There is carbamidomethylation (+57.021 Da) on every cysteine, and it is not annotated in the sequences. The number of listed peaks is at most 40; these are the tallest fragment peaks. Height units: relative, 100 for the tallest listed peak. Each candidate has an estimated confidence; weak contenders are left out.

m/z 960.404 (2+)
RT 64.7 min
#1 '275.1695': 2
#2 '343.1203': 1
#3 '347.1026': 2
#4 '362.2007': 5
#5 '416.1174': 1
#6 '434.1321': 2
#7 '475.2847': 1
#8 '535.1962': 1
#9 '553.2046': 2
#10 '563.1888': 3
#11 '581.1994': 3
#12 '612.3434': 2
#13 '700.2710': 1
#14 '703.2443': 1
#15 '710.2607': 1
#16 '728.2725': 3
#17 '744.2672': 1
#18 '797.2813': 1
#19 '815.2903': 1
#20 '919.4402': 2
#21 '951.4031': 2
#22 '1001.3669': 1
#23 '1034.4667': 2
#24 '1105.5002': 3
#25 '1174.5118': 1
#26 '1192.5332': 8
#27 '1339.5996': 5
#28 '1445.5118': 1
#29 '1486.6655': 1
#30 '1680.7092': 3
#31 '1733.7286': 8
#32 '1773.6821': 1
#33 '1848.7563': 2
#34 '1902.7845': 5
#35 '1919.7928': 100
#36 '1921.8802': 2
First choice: ADCSFFSADCFHLSQK (confidence 0.99)
Theoretical neutral mass: 1918.7978 Da
Intensity explained: 92%
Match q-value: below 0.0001
Protein match: Phospholipase B1, membrane-associated (A0A8C9ZD99)
Measured neutral mass: 1918.793 Da
Assignments:
m/z 275.1695: y2
m/z 347.1026: b3
m/z 362.2007: y3
m/z 416.1174: b4-H2O
m/z 434.1321: b4
m/z 475.2847: y4
m/z 553.2046: a5
m/z 563.1888: b5-H2O
m/z 581.1994: b5
m/z 612.3434: y5
m/z 700.2710: a6
m/z 710.2607: b6-H2O
m/z 728.2725: b6
m/z 797.2813: b7-H2O
m/z 815.2903: b7
m/z 919.4402: y7
m/z 951.4031: precursor-H2O++
m/z 1001.3669: b9
m/z 1034.4667: y8
m/z 1105.5002: y9
m/z 1174.5118: y10-H2O
m/z 1192.5332: y10
m/z 1339.5996: y11
m/z 1445.5118: b12
m/z 1486.6655: y12
m/z 1733.7286: y14
m/z 1773.6821: b15
m/z 1848.7563: y15
m/z 1919.7928: precursor

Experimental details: Cleaved with trypsin. Acquisition instrument: timsTOF Pro.